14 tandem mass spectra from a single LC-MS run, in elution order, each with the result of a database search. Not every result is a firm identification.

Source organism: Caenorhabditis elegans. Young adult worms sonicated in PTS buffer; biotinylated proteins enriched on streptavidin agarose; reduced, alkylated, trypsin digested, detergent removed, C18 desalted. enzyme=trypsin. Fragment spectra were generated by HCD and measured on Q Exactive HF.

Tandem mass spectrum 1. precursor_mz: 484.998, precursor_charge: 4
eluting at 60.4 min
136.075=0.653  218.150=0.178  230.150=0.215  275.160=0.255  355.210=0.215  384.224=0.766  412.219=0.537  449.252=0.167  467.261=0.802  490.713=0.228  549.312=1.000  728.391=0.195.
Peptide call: HC(cam)KVEADGTYVKPPHAK
Conf.: weak
Peaks accounted for: y(2) 218.150, y(3) 355.210, y(5) 549.312, y(5)^2 275.160, b(9)-H2O^2 490.713, imm Y 136.075

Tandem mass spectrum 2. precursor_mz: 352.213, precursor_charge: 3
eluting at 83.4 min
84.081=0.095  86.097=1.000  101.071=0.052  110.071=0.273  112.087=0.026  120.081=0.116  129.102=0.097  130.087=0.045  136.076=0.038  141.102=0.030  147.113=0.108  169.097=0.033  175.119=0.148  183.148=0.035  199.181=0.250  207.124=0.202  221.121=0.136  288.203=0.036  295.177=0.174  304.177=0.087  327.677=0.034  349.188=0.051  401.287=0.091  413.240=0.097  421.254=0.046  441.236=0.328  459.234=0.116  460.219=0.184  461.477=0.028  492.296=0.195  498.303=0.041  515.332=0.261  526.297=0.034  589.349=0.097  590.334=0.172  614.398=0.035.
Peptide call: RFHVNLLR
Conf.: very strong
PTMs: none
Elemental formula: C48H79N17O10
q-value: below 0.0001
Stretches of unproven order: R1-F2
Peaks accounted for: y(1) 175.119, y(2) 288.203, y(3) 401.287, y(4) 515.332, y(5) 614.398, b(2) 304.177, b(3) 441.236, b(3)^2 221.121, b(5)^2 327.677, y(4)-NH3 498.303, a(3) 413.240, imm L/I 86.097, imm H 110.071, imm R-NH3 112.087, imm F 120.081

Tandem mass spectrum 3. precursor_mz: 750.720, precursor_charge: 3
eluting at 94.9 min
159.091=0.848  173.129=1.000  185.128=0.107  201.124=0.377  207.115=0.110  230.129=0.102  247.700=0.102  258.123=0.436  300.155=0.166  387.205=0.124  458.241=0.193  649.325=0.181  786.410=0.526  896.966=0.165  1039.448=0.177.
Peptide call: TVWAIQGC(cam)GVHGVVPATGNAQK
Conf.: weak
Peaks accounted for: y(8) 786.410, y(18)^2 896.966, b(2) 201.124, b(3) 387.205, b(4) 458.241, a(2) 173.129, internal-AI 185.128, internal-WA-CO 230.129, internal-WA 258.123, imm W 159.091

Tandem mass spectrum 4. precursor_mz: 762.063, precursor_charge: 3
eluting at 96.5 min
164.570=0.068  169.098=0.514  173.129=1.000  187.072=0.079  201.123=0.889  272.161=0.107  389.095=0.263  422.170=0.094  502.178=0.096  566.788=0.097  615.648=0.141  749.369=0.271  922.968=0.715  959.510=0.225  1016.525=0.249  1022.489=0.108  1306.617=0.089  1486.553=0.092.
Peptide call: SIAPAPPMLTSTTGPITDEEKK
Conf.: strong
PTMs: none
Elemental formula: C99H166N24O35S
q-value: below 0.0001
Stretches of unproven order: S1-I2, P4-A5, P6-T13, P15-I16, T17-K22
Peaks accounted for: y(6) 749.369, y(8) 959.510, y(9) 1016.525, y(17)^2 922.968, b(2) 201.123, b(3) 272.161, a(2) 173.129, internal-AP 169.098

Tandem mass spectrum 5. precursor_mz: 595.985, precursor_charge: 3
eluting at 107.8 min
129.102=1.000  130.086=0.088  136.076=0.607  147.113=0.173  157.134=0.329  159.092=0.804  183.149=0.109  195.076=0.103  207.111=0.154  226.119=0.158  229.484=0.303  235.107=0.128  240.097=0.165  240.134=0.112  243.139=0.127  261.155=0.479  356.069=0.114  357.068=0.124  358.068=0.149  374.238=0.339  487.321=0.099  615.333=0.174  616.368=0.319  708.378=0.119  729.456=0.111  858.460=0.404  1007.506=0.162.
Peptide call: QELWNEKEIEILNK
Conf.: very strong
PTMs: none
Elemental formula: C80H128N20O26
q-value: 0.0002
Stretches of unproven order: Q1-L3, N5-E8
Peaks accounted for: y(1) 147.113, y(2) 261.155, y(3) 374.238, y(4) 487.321, y(5) 616.368, y(6) 729.456, y(10)^2 615.333, y(11)^2 708.378, y(1)-H2O 129.102, y(1)-NH3 130.086, b(2)-H2O 240.097, imm W 159.092

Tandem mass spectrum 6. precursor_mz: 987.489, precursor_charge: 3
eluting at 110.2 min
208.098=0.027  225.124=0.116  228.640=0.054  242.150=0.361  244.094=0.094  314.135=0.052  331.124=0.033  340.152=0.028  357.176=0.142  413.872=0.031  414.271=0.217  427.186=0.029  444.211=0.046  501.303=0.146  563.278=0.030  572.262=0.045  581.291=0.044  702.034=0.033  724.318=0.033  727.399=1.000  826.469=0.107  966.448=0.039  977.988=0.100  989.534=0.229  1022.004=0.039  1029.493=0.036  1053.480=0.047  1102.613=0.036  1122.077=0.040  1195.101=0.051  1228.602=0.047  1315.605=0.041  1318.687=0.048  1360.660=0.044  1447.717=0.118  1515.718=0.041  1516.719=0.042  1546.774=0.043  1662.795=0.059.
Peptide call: LQDSQFSLSPSSHVESEIYVPESPVAK
Conf.: very strong
PTMs: none
Elemental formula: C131H202N32O46
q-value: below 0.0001
Stretches of unproven order: L1-Q2, F6-S9, P10-V14, S16-E17, P21-E22, P24-K27
Peaks accounted for: y(4) 414.271, y(5) 501.303, y(7) 727.399, y(8) 826.469, y(9) 989.534, y(10) 1102.613, y(12) 1318.687, y(13) 1447.717, y(18)^2 977.988, y(22)^2 1195.101, b(2) 242.150, b(3) 357.176, b(4) 444.211, b(5) 572.262, b(2)-NH3 225.124, b(3)-NH3 340.152, b(4)-NH3 427.186, internal-QD 244.094, internal-PES 314.135, internal-QDS 331.124, internal-PESPVA 581.291

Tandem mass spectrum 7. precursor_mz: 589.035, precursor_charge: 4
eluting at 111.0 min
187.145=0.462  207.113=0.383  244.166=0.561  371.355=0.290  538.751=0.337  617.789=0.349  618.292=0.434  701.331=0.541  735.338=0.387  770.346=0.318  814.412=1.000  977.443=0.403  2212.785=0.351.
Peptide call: KYFDFLAAYSAVNQGHC(cam)HPK
Conf.: strong
PTMs: carbamidomethylation on C17
Elemental formula: C108H153N29O29S
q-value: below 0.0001
Stretches of unproven order: K1-F5, A7-Y9, S10-A11, N13-Q14, G15-H18, P19-K20
Peaks accounted for: y(2) 244.166, y(6) 735.338, y(8) 977.443, y(9)^2 538.751, y(11)^2 617.789, y(14)^2 770.346, b(5) 701.331, b(6) 814.412, y(11)^2 isotope 618.292

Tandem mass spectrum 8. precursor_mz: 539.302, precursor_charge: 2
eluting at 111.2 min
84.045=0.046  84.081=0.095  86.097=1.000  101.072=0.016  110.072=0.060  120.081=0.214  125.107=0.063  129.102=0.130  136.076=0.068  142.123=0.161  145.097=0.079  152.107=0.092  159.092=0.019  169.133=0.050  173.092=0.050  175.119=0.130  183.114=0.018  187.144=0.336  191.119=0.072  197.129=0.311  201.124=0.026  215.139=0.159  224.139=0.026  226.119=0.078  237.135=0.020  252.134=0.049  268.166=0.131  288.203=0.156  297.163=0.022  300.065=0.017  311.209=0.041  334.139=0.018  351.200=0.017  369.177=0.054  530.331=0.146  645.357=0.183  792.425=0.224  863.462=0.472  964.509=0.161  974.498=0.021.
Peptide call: LTAFDLEIR
Conf.: very strong
PTMs: none
Elemental formula: C49H80N12O15
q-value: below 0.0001
Stretches of unproven order: L6-E7
Peaks accounted for: y(1) 175.119, y(2) 288.203, y(4) 530.331, y(5) 645.357, y(6) 792.425, y(7) 863.462, y(8) 964.509, b(2) 215.139, b(2)-H2O 197.129, b(3)-H2O 268.166, a(2) 187.144, internal-TA-CO 145.097, internal-TA 173.092, internal-AFD 334.139, imm E-H2O 84.045, imm L/I 86.097, imm F 120.081

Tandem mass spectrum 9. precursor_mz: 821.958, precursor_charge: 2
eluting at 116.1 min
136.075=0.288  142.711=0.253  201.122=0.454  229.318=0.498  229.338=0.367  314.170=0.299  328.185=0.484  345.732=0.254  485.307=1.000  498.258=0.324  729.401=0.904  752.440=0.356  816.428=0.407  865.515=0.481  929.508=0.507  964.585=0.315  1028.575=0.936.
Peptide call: VDLSTVVLSPM(ox)PGAIK
Conf.: strong
PTMs: oxidation on M11
Elemental formula: C73H127N17O23S
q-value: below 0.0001
Stretches of unproven order: V1-L3, S4-V6, P10-M11, P12-K16
Peaks accounted for: y(5) 485.307, y(7) 729.401, y(8) 816.428, y(9) 929.508, y(10) 1028.575, b(3) 328.185, y(9)-CH4SO 865.515, y(10)-CH4SO 964.585, b(5)-H2O 498.258, internal-LS 201.122

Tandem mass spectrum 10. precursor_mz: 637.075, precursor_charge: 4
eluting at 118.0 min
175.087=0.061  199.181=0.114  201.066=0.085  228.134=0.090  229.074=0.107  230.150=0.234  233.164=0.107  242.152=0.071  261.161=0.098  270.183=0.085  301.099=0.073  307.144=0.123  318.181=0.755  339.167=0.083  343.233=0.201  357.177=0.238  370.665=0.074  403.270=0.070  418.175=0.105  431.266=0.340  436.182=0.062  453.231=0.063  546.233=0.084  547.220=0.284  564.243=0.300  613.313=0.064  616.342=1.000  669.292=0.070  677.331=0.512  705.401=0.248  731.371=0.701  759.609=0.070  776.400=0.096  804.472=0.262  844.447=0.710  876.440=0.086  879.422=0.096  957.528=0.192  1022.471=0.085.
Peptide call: TKLPYEQLDHIIC(cam)GTVIQEC(cam)K
Conf.: strong
PTMs: carbamidomethylation on C13 and carbamidomethylation on C20
Elemental formula: C111H181N29O35S2
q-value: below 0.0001
Stretches of unproven order: T1-K2, P4-H10, I11-T15, C20-K21
Peaks accounted for: y(2) 307.144, y(3) 436.182, y(4) 564.243, y(5) 677.331, y(5)^2 339.167, y(6) 776.400, b(2) 230.150, b(3) 343.233, b(10)^2 613.313, y(3)-H2O 418.175, y(4)-H2O 546.233, y(4)-NH3 547.220, b(15)-H2O^2 876.440, internal-QLD 357.177

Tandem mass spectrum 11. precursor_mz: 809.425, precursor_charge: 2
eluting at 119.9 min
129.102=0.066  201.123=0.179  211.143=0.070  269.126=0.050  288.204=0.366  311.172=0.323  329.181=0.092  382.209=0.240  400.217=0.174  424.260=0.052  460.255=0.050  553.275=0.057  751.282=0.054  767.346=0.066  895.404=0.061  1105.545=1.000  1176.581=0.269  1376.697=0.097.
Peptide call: GAISLAPIQFC(cam)GDLR
Conf.: very strong
PTMs: carbamidomethylation on C11
Elemental formula: C71H116N20O21S
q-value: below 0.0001
Stretches of unproven order: G1-I3, P7-I8, F10-C11, G12-D13, L14-R15
Peaks accounted for: y(2) 288.204, y(4) 460.255, y(6) 767.346, y(7) 895.404, y(9) 1105.545, y(9)^2 553.275, y(10) 1176.581, y(12) 1376.697, b(4) 329.181, b(4)-H2O 311.172, b(5)-H2O 424.260, internal-IS 201.123, internal-PI 211.143

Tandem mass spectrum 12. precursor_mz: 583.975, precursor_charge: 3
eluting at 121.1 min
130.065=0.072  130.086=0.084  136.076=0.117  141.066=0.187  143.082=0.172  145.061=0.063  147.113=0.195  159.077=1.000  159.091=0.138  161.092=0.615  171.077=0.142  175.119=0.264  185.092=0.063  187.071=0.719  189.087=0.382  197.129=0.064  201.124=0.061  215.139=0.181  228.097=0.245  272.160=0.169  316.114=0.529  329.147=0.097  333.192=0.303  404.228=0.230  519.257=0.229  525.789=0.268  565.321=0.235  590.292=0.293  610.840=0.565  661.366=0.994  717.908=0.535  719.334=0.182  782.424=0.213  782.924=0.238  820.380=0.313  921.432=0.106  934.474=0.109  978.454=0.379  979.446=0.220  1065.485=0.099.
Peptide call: DAEITGLVTGLDSFRR
Conf.: strong
PTMs: none
Elemental formula: C75H124N22O26
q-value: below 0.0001
Stretches of unproven order: D1-A2, G6-L7, V8-D12, S13-R15
Peaks accounted for: y(1) 175.119, y(4) 565.321, y(9)^2 525.789, y(11)^2 610.840, y(12)^2 661.366, y(13)^2 717.908, y(14)^2 782.424, b(2) 187.071, b(3) 316.114, y(8)-NH3 934.474, a(2) 159.077, internal-IT-H2O 197.129, internal-VT 201.124, internal-IT 215.139, internal-ITG 272.160, y(14)^2 isotope 782.924

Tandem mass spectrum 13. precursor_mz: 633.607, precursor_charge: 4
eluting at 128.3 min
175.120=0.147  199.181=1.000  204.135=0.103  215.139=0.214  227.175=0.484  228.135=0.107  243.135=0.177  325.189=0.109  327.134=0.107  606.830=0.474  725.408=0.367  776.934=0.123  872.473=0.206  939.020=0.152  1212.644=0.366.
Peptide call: LLIEADPNIINLPDKFGATALHR
Conf.: strong
PTMs: none
Elemental formula: C115H187N31O33
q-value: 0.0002
Stretches of unproven order: I3-D6, P7-I9, I10-L12, P13-K15, G17-H22
Peaks accounted for: y(1) 175.120, y(7) 725.408, y(8) 872.473, y(11) 1212.644, y(11)^2 606.830, y(14)^2 776.934, y(17)^2 939.020, b(2) 227.175, a(2) 199.181, internal-IE-CO 215.139, internal-NI 228.135, internal-IE 243.135, internal-PNI 325.189

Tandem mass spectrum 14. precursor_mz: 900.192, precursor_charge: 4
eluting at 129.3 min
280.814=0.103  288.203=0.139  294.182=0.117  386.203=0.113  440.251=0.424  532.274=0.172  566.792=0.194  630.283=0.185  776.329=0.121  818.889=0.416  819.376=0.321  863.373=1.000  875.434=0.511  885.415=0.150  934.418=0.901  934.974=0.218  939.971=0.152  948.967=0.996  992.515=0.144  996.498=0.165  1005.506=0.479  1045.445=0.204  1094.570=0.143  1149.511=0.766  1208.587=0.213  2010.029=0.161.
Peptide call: EVIGYEGHPFALHDALFIPTLQSQASDEQQEK
Conf.: strong
PTMs: none
Elemental formula: C161H241N41O53
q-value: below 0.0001
Stretches of unproven order: E1-H8, P9-A15, P19-Q22, S23-Q24, D27-E28, Q29-K32
Peaks accounted for: y(4) 532.274, y(6) 776.329, y(7) 863.373, y(8) 934.418, y(10) 1149.511, b(8) 885.415, b(15)^2 818.889, b(16)^2 875.434, b(17)^2 948.967, b(18) 2010.029, b(18)^2 1005.506, y(3)-H2O 386.203, y(9)-NH3 1045.445, y(11)-H2O^2 630.283, b(17)-H2O^2 939.971, b(18)-H2O^2 996.498, internal-PTLQ 440.251